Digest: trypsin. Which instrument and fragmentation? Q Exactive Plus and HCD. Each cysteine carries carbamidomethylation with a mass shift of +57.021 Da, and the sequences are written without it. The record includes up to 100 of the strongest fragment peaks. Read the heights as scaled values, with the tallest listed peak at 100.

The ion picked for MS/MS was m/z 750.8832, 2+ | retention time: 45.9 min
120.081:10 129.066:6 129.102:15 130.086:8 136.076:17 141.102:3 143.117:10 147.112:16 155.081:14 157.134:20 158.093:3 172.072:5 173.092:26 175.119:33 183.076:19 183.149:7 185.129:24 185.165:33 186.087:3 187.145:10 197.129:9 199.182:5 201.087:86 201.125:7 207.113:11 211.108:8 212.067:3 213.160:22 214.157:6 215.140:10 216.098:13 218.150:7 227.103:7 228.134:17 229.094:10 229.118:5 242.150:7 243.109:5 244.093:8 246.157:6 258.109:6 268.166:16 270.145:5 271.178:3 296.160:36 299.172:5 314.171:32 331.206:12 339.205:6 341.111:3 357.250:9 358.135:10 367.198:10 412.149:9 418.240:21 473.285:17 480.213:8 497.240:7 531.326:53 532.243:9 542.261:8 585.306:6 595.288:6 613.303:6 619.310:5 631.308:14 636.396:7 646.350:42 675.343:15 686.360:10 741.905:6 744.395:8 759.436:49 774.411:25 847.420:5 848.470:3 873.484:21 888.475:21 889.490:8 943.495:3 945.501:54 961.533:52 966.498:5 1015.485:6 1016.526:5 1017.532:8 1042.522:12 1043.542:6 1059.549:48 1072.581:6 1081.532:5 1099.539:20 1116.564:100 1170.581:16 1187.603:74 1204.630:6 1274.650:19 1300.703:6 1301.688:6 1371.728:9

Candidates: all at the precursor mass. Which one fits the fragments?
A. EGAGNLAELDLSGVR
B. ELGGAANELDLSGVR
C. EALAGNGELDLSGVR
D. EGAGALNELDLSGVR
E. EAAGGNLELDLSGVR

Answer: C, EALAGNGELDLSGVR.

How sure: near certain, 99%
Fragment annotation: internal AG 129.066, internal AL-CO 157.134, y(1)-NH3 158.093, internal GN 172.072, a(2) 173.092, y(1) 175.119, b(2)-H2O 183.076, internal AL 185.129, b(2) 201.087, internal LS 201.125, internal GNG 229.094, internal LD 229.118, internal LAG 242.150, internal AGN 243.109, b(3)-H2O 296.160, b(3) 314.171, y(3) 331.206, internal GNGE 358.135, b(4)-H2O 367.198, y(4) 418.240, y(5) 531.326, y(12)-H2O^2+ 585.306, b(7)-H2O 595.288, b(7) 613.303, y(6) 646.350, y(14)^2+ 686.360, y(7) 759.436, y(8) 888.475, y(9) 945.501, y(10)-NH3 1042.522, y(10) 1059.549, y(11)-NH3 1099.539, y(11) 1116.564, b(12) 1170.581, y(12) 1187.603, y(13) 1300.703, y(14) 1371.728
Likely interfering peptide: VQSQWVVSDGQLR [z=2] - b(2) 228.134, y(4) 473.285, y(6) 675.343, y(7) 774.411, y(8) 873.484, y(11) 1274.650